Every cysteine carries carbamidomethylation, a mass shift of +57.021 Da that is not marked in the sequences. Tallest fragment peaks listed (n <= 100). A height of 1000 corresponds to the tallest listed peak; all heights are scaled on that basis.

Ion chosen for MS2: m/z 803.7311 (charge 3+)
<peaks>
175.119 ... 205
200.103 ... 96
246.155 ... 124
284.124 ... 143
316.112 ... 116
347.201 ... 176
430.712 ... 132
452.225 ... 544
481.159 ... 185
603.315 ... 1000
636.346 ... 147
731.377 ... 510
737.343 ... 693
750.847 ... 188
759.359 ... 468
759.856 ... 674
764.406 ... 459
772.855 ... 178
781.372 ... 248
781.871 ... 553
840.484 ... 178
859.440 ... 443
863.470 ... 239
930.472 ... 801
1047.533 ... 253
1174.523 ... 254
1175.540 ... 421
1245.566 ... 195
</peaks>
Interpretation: SVHQIAGAVDSVADEAQQGAQTAR
Confidence: secure
Lower-ranked matches: none close
Modifications: none; Theoretical neutral mass: 2408.1680 Da; Matched intensity: 58%; Backbone bonds with an ion: 13 of 23; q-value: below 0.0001; Protein: Methyl-accepting chemotaxis protein CtpM (ctpM, Q9I0I6); Protein positions: 520-543; Taxon: Pseudomonas aeruginosa; Observed mass: 2408.171 Da; Stretches of unproven order: S1-Q4, I5-A6, G7-A8, D10-V12, D14-E15, G19-Q21
Fragment ions: y1 175.119; y2 246.155; y3 347.201; y6 603.315; y7 731.377; y8 859.440; y9 930.472; y11 1174.523; y12 1245.566; b4 452.225; b6 636.346; b8 764.406; b9 863.470; b11-H2O 1047.533; int(AQ) 200.103; int(ADE) 316.112

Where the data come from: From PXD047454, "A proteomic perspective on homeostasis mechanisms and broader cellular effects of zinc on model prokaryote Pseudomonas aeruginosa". The sample is from Pseudomonas aeruginosa PAO1. Peptides were produced with trypsin as the protease. Note that the instrument was Q Exactive.